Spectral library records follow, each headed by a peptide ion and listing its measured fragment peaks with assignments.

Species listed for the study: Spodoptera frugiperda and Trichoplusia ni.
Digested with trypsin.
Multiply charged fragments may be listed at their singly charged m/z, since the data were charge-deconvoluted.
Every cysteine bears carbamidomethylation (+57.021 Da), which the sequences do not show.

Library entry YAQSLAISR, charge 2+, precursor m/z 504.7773
```
110.0717: 18
112.0873: 2 [Imm-R-NH3]
115.0870: 2
116.0711: 2
119.0495: 4
120.0811: 14
129.0660: 2
129.1025: 8
130.0866: 4
136.0759: 100 [Imm-Y]
146.0601: 2
147.1129: 6
157.1336: 3 [int. LA-CO]
158.0925: 4 [y1-NH3]
169.0973: 2
170.0924: 2
171.0766: 4
173.1287: 3 [int. SL-CO]
174.0670: 2
175.1192: 20 [y1]
183.0765: 3
183.1492: 2
185.1288: 2 [int. LA]
189.0871: 4
195.0883: 3
198.0875: 5 [int. QS-H2O]
199.0719: 2
200.1032: 5 [int. AQ]
201.1233: 5 [int. SL]
207.1130: 46 [a2]
216.0981: 3 [int. QS]
217.0818: 3
235.1076: 14 [b2]
245.1245: 7 [y2-NH3]
253.0941: 6
258.1416: 2
262.1514: 14 [y2]
269.1249: 2
272.1603: 7 [int. SLA]
276.1673: 3
294.1454: 3
310.1144: 5
312.1548: 4
358.2088: 3 [y3-NH3]
363.1677: 3 [b3]
365.1802: 2
369.7163: 2
375.2358: 12 [y3]
382.2093: 2
383.1921: 5
400.2210: 2 [int. AQSL]
409.1830: 2
446.2727: 29 [y4]
559.3566: 19 [y5]
566.2936: 2
628.3792: 2 [y6-H2O]
646.3884: 50 [y6]
756.4370: 25 [y7-H2O]
757.4230: 15 [y7-NH3]
774.4478: 35 [y7]
784.3377: 2
794.4060: 2
828.4571: 3 [y8-NH3]
845.4837: 21 [y8]
```
Confidence: firm

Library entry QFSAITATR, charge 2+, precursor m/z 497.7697
```
110.0716: 34
115.0869: 8
120.0810: 37 [Imm-F]
129.0659: 6
129.1024: 18
130.0865: 13
131.0815: 7 [int. SA-CO]
136.0758: 19
143.1179: 13
147.1128: 20
157.1335: 7
158.0924: 10 [y1-NH3]
159.0766: 6 [int. SA]
173.0921: 5 [int. TA]
175.1190: 43 [y1]
183.0554: 9
185.1650: 4
186.0911: 10
187.1441: 6 [int. IT-CO]
197.1284: 6 [int. IT-H2O]
200.1394: 8
203.1178: 8
215.1388: 7 [int. IT]
226.1180: 5
230.1290: 73
231.1127: 47
239.1139: 8
244.0928: 10
248.1393: 28 [a2]
258.1236: 21 [b2-H2O]
259.1082: 14 [b2-NH3]
259.1399: 15 [y2-NH3]
260.1968: 7
276.1682: 8 [y2]
294.1812: 6
308.1714: 10
327.1277: 6
328.1294: 21
330.1794: 7 [y3-NH3]
345.1522: 9 [b3-H2O]
346.1394: 24 [b3-NH3]
347.2048: 18 [y3]
361.2447: 6
371.1697: 15
391.2070: 4
399.1662: 13
404.2263: 5
409.2204: 6
416.1923: 6 [b4-H2O]
431.2250: 8 [y4-NH3]
448.2515: 84 [y4]
472.2777: 5
517.2682: 4
561.3357: 49 [y5]
604.3306: 17
630.3560: 7
632.3727: 30 [y6]
675.3793: 4
701.3892: 8 [y7-H2O]
719.4042: 100 [y7]
767.4180: 16
866.4724: 12 [y8]
958.5117: 9
976.5184: 27
```
Confidence: firm

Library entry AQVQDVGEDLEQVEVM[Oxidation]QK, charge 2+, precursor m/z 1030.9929
```
120.0810: 8
129.1024: 6 [y1-H2O]
136.0757: 20
147.1129: 7 [y1]
175.1191: 14
183.0765: 21 [b2-NH3]
187.0712: 7
199.1077: 8
200.1030: 100 [b2]
211.1077: 7
227.1024: 13
228.1342: 19
244.0928: 14
249.1597: 28
254.1496: 6
258.1440: 7 [y2-NH3]
275.1709: 7 [y2]
277.1549: 29
279.0977: 7
299.1711: 28 [b3]
314.1337: 8
317.1931: 33
326.1336: 7
339.1665: 6
343.1611: 40 [int. VQD]
358.2082: 9 [y3-CH4SO]
392.1815: 54
397.1695: 9
414.1927: 6
422.2070: 32 [y3]
432.2202: 5
454.1917: 7
457.2798: 9 [y4-CH4SO]
503.2571: 8
513.2623: 6
521.2759: 20 [y4]
525.2307: 8 [b5-NH3]
542.2565: 12 [b5]
553.2415: 13
586.3204: 14 [y5-CH4SO]
650.3165: 24 [y5]
685.3937: 7
749.3858: 10 [y6]
771.3533: 5
789.3954: 14
860.4193: 6 [y7-NH3]
877.4445: 6 [y7]
900.4019: 6
918.4304: 9
987.4911: 9
1006.4829: 5 [y8]
1047.4760: 6
1055.5739: 5 [y9-CH4SO]
1104.5012: 27
1119.5753: 7 [y9]
1170.5988: 8 [y10-CH4SO]
1205.5414: 9
1234.5957: 8 [y10]
1293.5814: 27
1356.6632: 24 [y12-CH4SO]
1420.6635: 13 [y12]
1422.6356: 5
1455.7235: 6 [y13-CH4SO]
1519.6805: 72
```
Confidence: firm

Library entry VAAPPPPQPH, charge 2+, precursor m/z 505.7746
```
110.0714: 56 [Imm-H]
120.0808: 42
126.0550: 20
127.0867: 6
129.0658: 5
129.1022: 51
130.0862: 28
133.0606: 7
136.0756: 54
141.1021: 25
143.1177: 23 [a2]
147.1126: 34
155.0815: 5
156.0766: 17 [y1]
157.0972: 5
158.0918: 5
166.0613: 8
167.0930: 12
167.1173: 8
169.0970: 17
171.1126: 57 [b2]
175.1189: 24
178.0609: 11
183.0551: 13
195.0877: 42
195.1129: 14
197.1283: 7
207.1115: 12
213.0864: 6
225.0896: 10
226.1179: 8
230.0805: 18
235.0743: 15
235.1208: 10 [y2-H2O]
242.1491: 8 [b3]
244.0929: 6
244.1653: 17
247.1078: 5
251.1497: 7
253.1295: 37 [y2]
294.1794: 6
318.1475: 7
323.1709: 14 [int. PPQ]
335.1741: 26
341.2178: 28
358.1501: 14
381.1795: 29
392.1929: 8
403.1631: 6
420.2301: 12
438.1970: 32
441.1864: 10
459.1972: 6
478.2408: 17 [y4]
482.2836: 5
517.2768: 13 [int. PPPPQ]
575.2933: 96 [y5]
584.2886: 5
611.3280: 6
672.3456: 100 [y6]
702.3769: 5
756.3879: 7
769.3985: 49 [y7]
853.4431: 6
```
Confidence: firm

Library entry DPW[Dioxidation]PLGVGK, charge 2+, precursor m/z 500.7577
```
110.0717: 24
115.0869: 19
120.0810: 54
125.0711: 10
129.1024: 50 [y1-H2O]
130.0865: 20 [y1-NH3]
136.0758: 46
143.1180: 29
146.0600: 16
147.1129: 34 [y1]
159.1129: 18
163.0867: 10
169.1337: 12
171.1129: 31
173.1286: 74
174.0548: 44
174.0668: 45
175.1190: 25
183.1493: 13
185.0922: 50 [a2]
185.1282: 9
185.1649: 9
186.1234: 15 [y2-H2O]
187.1081: 11 [y2-NH3]
191.0816: 14
191.1178: 16
195.0764: 26 [b2-H2O]
201.1234: 20
202.0496: 12
204.1344: 45 [y2]
211.1441: 15
212.1030: 17
213.0871: 20 [b2]
230.1135: 10
244.1656: 43
255.1452: 14
268.1663: 28 [int. PLG]
272.1718: 51
284.1962: 11
288.1355: 9
294.1802: 9
303.2027: 11 [y3]
316.1310: 18
339.2390: 25
360.2242: 44 [y4]
367.2336: 19 [int. PLGV]
389.2381: 11
396.1187: 10
431.1558: 10 [b3]
441.2312: 11
473.3099: 13 [y5]
486.3034: 16
537.3123: 10
570.3613: 100 [y6]
587.3396: 39
599.3882: 11
670.4252: 17
683.4180: 24
718.3802: 9
780.4626: 13
780.4696: 14
788.4276: 15 [y7]
799.4674: 32
885.4786: 13 [y8]
```
Confidence: good